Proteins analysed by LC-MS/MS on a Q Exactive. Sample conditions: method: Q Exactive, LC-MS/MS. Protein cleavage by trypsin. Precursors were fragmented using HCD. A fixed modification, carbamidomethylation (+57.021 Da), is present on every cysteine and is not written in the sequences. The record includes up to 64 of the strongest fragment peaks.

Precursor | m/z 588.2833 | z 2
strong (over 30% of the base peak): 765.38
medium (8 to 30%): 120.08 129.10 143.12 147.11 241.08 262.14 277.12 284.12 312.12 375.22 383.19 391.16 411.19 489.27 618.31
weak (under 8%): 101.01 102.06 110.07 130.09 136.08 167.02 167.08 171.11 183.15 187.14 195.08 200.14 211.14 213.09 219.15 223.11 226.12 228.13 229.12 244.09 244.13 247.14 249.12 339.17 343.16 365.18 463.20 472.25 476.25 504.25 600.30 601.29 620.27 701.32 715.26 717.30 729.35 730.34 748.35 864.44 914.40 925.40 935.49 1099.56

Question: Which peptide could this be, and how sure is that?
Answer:
1. [-17.0265]-QEAVFENLDK [almost certain]

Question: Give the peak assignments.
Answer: 147.11 -> y1 | 262.14 -> y2 | 375.22 -> y3 | 489.27 -> y4 | 618.31 -> y5 | 765.38 -> y6 | 383.19 -> y6++ | 864.44 -> y7 | 241.08 -> b2 | 312.12 -> b3 | 411.19 -> b4 | 129.10 -> y1-H2O | 130.09 -> y1-NH3 | 244.13 -> y2-H2O | 600.30 -> y5-H2O | 748.35 -> y6-NH3 | 213.09 -> a2 | 284.12 -> a3 | 143.12 -> internal-AV-CO | 171.11 -> internal-AV | 200.14 -> internal-NL-CO | 219.15 -> internal-VF-CO | 228.13 -> internal-NL | 229.12 -> internal-LD | 244.09 -> internal-EN | 247.14 -> internal-VF | 249.12 -> internal-FE-CO | 277.12 -> internal-FE | 343.16 -> internal-NLD | 391.16 -> internal-FEN | 504.25 -> internal-FENL | 102.06 -> Imm-E | 120.08 -> Imm-F